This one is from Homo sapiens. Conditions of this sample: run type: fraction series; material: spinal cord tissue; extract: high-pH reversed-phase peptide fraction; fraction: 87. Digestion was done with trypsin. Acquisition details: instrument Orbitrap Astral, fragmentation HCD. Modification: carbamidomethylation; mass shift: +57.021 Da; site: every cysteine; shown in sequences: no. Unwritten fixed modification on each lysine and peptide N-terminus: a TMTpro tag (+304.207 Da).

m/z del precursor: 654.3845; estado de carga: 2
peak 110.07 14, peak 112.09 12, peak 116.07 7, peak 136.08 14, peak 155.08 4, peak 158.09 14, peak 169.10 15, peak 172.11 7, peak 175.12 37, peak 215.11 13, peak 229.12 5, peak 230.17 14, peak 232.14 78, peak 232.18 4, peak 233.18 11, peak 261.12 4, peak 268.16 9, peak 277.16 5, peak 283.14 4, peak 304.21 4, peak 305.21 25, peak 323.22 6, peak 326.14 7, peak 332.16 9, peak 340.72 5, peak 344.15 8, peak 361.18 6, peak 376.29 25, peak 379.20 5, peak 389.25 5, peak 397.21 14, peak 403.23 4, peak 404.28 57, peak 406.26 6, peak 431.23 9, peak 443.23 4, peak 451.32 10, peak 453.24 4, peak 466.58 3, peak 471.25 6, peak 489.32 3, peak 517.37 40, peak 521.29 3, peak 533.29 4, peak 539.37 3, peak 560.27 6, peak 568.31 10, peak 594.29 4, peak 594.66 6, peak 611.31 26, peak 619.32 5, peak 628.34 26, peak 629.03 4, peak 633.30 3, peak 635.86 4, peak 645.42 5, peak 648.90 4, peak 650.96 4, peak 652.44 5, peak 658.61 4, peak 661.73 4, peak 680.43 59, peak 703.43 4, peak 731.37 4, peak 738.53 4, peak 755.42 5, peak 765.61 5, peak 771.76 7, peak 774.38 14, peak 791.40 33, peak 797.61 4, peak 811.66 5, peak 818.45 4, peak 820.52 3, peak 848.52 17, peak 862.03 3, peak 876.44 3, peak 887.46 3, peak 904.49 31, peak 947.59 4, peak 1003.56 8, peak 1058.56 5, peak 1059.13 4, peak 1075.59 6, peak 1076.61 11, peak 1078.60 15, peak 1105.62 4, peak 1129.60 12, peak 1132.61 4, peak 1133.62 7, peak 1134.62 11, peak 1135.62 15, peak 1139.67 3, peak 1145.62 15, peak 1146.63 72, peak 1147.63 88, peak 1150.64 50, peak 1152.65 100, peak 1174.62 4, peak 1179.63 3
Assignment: VIYPAVEGR
Estimated confidence: 0.99
Error: -1.9 ppm
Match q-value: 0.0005
Taxon: Homo sapiens
Fragment matches: 175.12: y1; 232.14: y2; 361.18: y3; 628.34: y6; 791.40: y7; 904.49: y8; 404.28: b1; 517.37: b2; 680.43: b3; 848.52: b5; 947.59: b6; 158.09: y1-NH3; 215.11: y2-NH3; 344.15: y3-NH3; 443.23: y4-NH3; 611.31: y6-NH3; 774.38: y7-NH3; 887.46: y8-NH3; 376.29: a1; 652.44: a3; 820.52: a5; 268.16: int. PAV; 332.16: int. YPA; 397.21: int. PAVE; 431.23: int. YPAV; 112.09: immonium R-NH3; 136.08: immonium Y; 305.21: intact tag